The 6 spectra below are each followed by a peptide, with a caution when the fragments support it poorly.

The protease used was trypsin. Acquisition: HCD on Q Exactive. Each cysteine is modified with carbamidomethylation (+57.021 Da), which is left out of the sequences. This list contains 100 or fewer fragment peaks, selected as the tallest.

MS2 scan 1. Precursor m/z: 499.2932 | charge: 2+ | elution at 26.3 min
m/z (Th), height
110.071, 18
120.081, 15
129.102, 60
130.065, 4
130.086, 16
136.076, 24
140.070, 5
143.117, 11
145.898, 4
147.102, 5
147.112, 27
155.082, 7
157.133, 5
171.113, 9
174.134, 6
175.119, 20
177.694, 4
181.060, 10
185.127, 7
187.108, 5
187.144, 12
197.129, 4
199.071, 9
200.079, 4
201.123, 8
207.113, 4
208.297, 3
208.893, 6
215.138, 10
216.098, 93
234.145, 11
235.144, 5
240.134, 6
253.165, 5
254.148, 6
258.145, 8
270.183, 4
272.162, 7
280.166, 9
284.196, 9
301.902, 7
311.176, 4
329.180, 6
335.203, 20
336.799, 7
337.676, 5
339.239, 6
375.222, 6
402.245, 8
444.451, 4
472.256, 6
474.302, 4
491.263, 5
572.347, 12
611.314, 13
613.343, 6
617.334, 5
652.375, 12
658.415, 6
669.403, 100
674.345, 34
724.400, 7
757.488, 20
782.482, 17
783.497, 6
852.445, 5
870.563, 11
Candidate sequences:
1. SQLPGIVQR (80%)
2. another sequence or form (20%)
Neutral mass: 996.572 Da
Fragment annotation:
  175.119 y1+
  199.071 b2-NH3+
  216.098 b2+
  270.183 internal GIV
  311.176 b3-H2O+
  329.180 b3+
  335.203 y6++
  402.245 y3+
  572.347 y5+
  652.375 y6-NH3+
  669.403 y6+
  782.482 y7+

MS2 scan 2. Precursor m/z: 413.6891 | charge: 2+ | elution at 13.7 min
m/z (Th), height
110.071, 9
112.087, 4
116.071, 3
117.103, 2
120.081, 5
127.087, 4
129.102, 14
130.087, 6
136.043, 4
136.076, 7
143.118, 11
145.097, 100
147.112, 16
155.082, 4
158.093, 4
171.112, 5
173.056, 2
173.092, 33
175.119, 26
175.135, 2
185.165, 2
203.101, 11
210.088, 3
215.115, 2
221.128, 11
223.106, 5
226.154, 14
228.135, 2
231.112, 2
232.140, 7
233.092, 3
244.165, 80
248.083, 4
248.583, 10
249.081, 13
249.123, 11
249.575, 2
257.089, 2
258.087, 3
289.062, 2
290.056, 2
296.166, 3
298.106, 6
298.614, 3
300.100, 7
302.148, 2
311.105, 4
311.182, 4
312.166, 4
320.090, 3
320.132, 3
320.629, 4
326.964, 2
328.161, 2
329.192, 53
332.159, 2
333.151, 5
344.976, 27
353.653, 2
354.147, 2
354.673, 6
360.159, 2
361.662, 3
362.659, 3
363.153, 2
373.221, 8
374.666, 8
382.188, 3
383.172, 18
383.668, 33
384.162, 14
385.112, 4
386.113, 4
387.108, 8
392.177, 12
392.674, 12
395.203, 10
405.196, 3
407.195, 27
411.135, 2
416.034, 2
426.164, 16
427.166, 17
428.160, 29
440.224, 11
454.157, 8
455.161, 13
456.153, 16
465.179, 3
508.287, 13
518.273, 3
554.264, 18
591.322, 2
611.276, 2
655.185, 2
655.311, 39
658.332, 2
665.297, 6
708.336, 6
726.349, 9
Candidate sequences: not identified
Neutral mass: 825.364 Da

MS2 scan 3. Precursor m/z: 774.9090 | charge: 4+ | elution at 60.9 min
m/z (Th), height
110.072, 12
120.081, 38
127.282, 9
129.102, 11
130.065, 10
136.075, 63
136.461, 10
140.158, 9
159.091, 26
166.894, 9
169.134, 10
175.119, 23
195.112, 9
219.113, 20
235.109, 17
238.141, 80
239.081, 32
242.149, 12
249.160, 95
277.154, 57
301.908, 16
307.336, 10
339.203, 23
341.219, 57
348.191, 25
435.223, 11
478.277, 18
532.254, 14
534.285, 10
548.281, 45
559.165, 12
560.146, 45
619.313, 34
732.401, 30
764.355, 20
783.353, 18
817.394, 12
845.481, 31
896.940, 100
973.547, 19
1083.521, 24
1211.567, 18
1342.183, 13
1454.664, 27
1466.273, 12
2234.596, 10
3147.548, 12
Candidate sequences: unidentified
Neutral mass: 3095.607 Da

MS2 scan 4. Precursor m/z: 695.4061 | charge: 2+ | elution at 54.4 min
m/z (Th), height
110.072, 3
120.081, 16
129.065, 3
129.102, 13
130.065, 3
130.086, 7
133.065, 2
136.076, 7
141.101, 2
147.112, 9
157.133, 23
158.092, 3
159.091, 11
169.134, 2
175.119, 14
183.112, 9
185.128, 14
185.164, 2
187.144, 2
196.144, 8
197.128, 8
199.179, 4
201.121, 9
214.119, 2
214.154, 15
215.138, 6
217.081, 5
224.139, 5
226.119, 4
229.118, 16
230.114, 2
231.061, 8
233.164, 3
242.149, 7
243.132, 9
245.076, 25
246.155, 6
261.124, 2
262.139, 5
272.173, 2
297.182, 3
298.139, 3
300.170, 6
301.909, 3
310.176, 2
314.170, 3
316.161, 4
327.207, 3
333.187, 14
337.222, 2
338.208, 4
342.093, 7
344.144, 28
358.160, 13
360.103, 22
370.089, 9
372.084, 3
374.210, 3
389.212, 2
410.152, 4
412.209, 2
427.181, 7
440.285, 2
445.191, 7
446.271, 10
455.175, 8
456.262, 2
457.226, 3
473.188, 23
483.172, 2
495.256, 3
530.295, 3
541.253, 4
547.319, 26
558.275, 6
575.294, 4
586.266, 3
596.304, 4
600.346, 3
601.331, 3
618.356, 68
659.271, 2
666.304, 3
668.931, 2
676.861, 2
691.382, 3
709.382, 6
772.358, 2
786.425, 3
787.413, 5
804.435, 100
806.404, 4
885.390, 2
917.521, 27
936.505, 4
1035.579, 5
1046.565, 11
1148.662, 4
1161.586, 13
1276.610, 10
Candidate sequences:
1. QIIVNLLTNAYK (90%)
Modified residues: none
Monoisotopic mass: 1388.8028 Da
Error: -3.7 ppm
Matched intensity: 12%
Neutral mass: 1388.798 Da
Fragment annotation:
  129.102 y1-H2O+
  130.086 y1-NH3+
  136.076 immonium Y
  147.112 y1+
  214.154 a2+
  224.139 b2-H2O+
  242.149 b2+
  310.176 y2+
  337.222 b3-H2O+
  338.208 b3-NH3+
  495.256 y4+
  596.304 y5+
  691.382 y6-H2O+
  709.382 y6+
  936.505 y8+
  1035.579 y9+
  1148.662 y10+

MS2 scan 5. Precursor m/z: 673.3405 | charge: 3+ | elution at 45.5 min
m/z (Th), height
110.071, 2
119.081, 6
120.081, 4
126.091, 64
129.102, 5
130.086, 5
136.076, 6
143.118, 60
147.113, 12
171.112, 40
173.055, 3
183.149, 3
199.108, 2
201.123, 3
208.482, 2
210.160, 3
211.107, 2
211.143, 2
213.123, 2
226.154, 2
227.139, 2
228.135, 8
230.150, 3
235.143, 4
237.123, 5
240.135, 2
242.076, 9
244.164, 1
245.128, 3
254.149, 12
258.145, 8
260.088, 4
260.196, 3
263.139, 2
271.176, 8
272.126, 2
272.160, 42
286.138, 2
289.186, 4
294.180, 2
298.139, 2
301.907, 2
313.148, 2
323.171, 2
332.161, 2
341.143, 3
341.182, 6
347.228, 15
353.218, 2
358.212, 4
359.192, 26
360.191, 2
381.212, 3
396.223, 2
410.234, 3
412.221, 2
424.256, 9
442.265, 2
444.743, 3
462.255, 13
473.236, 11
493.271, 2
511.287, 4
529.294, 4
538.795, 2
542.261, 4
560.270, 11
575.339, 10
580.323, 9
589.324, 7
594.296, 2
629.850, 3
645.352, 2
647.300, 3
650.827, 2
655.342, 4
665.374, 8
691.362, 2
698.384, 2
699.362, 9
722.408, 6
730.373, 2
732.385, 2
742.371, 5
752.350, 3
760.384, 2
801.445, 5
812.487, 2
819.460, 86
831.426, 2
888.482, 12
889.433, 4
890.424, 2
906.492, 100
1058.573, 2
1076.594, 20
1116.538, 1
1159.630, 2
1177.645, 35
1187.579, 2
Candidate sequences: no reliable match
Neutral mass: 2017.000 Da

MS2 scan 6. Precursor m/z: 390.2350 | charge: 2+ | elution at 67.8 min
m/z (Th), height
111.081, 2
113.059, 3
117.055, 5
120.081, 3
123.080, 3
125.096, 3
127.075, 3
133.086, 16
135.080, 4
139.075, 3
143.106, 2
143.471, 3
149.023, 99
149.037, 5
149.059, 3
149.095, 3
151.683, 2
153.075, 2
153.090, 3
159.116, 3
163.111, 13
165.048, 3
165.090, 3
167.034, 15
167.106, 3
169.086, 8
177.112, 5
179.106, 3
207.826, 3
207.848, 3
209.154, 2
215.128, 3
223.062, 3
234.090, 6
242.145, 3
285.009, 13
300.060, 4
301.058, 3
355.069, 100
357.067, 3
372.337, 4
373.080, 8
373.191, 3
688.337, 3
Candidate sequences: no reliable match
Neutral mass: 778.455 Da